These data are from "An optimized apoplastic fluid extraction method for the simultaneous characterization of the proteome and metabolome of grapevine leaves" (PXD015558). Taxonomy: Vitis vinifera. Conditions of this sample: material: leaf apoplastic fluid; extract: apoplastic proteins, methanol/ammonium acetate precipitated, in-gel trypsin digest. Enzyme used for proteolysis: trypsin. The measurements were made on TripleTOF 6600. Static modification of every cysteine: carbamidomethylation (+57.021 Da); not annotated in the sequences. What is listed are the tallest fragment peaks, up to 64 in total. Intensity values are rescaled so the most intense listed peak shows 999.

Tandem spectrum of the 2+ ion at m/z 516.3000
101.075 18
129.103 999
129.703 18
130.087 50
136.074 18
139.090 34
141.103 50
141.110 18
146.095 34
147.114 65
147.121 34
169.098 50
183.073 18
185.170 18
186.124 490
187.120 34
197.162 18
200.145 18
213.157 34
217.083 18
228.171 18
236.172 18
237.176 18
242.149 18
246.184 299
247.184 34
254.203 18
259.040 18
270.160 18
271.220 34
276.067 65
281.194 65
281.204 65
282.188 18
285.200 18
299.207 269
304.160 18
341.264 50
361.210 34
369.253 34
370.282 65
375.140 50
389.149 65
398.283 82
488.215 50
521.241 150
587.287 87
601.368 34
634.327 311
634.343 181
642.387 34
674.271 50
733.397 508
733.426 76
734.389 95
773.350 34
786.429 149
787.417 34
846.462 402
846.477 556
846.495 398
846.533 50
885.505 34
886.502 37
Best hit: GKIVLCDVK
Assignment confidence: 0.99
PTMs: only the fixed ones
Chemical formula: C45H82N12O13S
Theoretical neutral mass: 1030.5845 Da
Precursor mass error: +0.9 ppm
Backbone bonds with an ion: 7 of 8
Measured neutral mass: 1030.585 Da
Order taken from the database: G1-K2
What each peak is: y1-H2O at 129.103 | y1-NH3 at 130.087 | y1 at 147.114 | b2-NH3 at 169.098 | int. IV-CO at 185.170 | b2 at 186.124 | int. IV at 213.157 | y2-H2O at 228.171 | y2 at 246.184 | b5-H2O++ at 247.184 | a3 at 271.220 | int. CD at 276.067 | b3-H2O at 281.194 | b3-NH3 at 282.188 | b3 at 299.207 | y3 at 361.210 | a4 at 370.282 | int. CDV at 375.140 | int. LCD at 389.149 | b4 at 398.283 | int. VLCD at 488.215 | y4 at 521.241 | y5 at 634.327 | y6 at 733.397 | y6 iso1 at 734.389 | b7 at 786.429 | y7 at 846.477 | b8 at 885.505 | b8 iso1 at 886.502